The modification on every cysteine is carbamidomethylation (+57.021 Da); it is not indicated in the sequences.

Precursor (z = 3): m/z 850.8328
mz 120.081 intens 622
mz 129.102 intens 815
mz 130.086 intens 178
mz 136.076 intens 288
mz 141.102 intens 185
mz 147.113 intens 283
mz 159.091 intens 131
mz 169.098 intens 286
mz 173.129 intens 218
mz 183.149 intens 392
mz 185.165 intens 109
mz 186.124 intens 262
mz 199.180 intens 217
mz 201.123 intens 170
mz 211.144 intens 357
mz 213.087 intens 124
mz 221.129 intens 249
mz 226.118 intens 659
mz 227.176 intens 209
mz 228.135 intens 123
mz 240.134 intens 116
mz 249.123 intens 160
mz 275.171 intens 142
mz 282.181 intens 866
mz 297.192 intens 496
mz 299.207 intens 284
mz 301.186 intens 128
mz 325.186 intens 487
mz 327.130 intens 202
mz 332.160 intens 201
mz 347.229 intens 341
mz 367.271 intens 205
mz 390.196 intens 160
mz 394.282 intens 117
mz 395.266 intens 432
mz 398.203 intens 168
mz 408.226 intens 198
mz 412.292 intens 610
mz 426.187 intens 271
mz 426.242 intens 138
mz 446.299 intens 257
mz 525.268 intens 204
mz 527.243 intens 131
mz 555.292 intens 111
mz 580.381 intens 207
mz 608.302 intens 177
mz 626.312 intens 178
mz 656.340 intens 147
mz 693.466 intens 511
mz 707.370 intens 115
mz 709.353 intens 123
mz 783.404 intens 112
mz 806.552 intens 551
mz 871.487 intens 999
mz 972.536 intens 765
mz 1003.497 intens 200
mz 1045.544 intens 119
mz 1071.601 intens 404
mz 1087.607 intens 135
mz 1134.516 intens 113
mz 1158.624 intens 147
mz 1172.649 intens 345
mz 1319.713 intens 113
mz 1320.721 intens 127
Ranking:
1. IGKLPIAIPAGVTFTVTPDNVVTVK (confidence 0.99)
Modified residues: none | Calculated monoisotopic mass: 2549.4833 Da | Mass error: -2.6 ppm | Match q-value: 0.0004 | Precursor neutral mass: 2549.477 Da | Residues the ladder does not order: I1-K3, P5-A7, P9-T13, P18-V21, T23-V24
Marked peaks: 147.113 = y1 | 347.229 = y3 | 446.299 = y4 | 871.487 = y8 | 972.536 = y9 | 1071.601 = y10 | 1172.649 = y11 | 1319.713 = y12 | 299.207 = b3 | 412.292 = b4 | 693.466 = b7 | 806.552 = b8 | 129.102 = y1-H2O | 130.086 = y1-NH3 | 282.181 = b3-NH3 | 141.102 = b3-H2O^2+ | 394.282 = b4-H2O | 395.266 = b4-NH3 | 169.098 = internal PA | 173.129 = internal VT-CO | 183.149 = internal LP-CO | 186.124 = internal GK | 201.123 = internal VT | 211.144 = internal LP | 213.087 = internal PD | 221.129 = internal TF-CO | 226.118 = internal PAG | 228.135 = internal AGV | 249.123 = internal TF | 325.186 = internal PAGV | 327.130 = internal PDN | 525.268 = internal PDNVV | 626.312 = internal PDNVVT | 120.081 = imm F | 1320.721 = y12 13C

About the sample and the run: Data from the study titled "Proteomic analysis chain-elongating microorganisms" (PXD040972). Sample conditions: organism: Clostridium kluyveri-dominated enrichment culture; material: cell pellet; medium: mineral medium. Protease used: trypsin. Setup: Q Exactive, HCD.